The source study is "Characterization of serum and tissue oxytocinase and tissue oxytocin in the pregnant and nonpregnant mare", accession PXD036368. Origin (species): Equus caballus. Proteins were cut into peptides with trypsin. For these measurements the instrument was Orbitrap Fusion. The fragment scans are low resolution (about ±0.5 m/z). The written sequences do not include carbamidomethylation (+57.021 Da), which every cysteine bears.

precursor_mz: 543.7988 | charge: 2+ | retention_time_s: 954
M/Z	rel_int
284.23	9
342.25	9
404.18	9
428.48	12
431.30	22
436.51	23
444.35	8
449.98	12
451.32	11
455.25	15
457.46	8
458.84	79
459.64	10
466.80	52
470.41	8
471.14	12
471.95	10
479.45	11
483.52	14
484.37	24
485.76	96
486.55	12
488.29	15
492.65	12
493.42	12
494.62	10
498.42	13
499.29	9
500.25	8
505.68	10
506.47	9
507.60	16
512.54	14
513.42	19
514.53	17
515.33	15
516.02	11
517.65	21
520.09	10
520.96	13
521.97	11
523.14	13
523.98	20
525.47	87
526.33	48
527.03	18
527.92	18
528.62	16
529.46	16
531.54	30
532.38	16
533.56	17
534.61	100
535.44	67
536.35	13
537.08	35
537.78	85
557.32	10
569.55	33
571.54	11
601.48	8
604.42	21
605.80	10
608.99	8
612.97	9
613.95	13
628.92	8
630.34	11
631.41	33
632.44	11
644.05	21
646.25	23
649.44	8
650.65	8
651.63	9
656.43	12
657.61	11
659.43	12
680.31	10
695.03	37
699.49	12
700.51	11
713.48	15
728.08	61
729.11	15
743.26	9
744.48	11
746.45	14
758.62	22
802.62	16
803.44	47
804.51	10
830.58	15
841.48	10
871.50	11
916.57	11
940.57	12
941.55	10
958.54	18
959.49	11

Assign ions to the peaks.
{"y4": 431.30, "y6 +DI": 659.43, "y7 +S": 746.45, "y8 +G": 803.44, "y9 +I": 916.57, "y9^2": 458.84, "b3 +VAI": 284.23, "b7": 656.43, "b8 +G": 713.48, "b9 +Q": 841.48, "precursor-H2O^2": 534.61, "y8+i": 804.51}

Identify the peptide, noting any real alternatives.
VAIGSDIGQAR, very strong, 99%

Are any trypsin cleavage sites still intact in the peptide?
No missed sites.

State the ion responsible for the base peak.
m/z 534.61 corresponds to precursor-H2O^2, i.e. the whole peptide after loss of water.